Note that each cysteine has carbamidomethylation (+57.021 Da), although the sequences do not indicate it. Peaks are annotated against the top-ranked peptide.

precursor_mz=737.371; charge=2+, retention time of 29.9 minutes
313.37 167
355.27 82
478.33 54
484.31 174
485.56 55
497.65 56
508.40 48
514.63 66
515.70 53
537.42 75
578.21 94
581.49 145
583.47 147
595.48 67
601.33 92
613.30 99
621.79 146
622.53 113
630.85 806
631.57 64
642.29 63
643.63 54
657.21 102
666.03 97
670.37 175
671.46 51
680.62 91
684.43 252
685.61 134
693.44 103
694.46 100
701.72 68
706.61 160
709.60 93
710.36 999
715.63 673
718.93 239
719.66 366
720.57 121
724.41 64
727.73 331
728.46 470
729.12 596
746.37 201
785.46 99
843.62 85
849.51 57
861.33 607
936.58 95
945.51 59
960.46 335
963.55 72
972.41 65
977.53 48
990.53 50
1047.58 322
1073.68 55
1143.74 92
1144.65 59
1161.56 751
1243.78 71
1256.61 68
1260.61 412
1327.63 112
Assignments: 355.27: y3 +HAK, 484.31: y4 +E, 583.47: y5 +V, 746.37: y6 +Y, 861.33: y7 +D, 960.46: y8 +V, 1047.58: y9 +S, 1161.56: y10 +N, 581.49: y10++, 1260.61: y11 +V, 630.85: y11++, 680.62: y12++ +V, 313.37: b3 +NVV, 613.30: b6 +NSV, 990.53: b9 +DYV, 1256.61: b11 +EH, 1327.63: b12 +A, 621.79: y11-H2O++, 595.48: b6-H2O, 710.36: b7-H2O, 972.41: b9-H2O
Suggested sequence: NVVNSVDYVEHAK [very high, 99%]
Mods: none; Formula: C64H100N18O22; Backbone bonds with an ion: 12 of 12; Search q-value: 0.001; Organism: Mus musculus

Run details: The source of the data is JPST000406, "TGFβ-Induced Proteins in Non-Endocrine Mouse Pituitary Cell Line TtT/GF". The sample comes from Mus musculus. The study asks which proteins are induced by TGFβ in the mouse pituitary cell line TtT/GF, which has folliculostellate and pericyte-like properties. SILAC was used: vehicle-treated cells in light medium were mixed with heavy-labelled cells treated with TGFβ or with the TGFβ receptor I inhibitor SB431542, in three experiments, with fractionated samples measured twice. Sample conditions: strain: TtT/GF; material: cultured cells; silac mix: vehicle (light) and TGFβ (heavy); fraction: fraction 8. The proteins had been digested by trypsin. Instrument | LTQ Orbitrap. Fragments were measured at unit resolution, so match them within 0.5 m/z.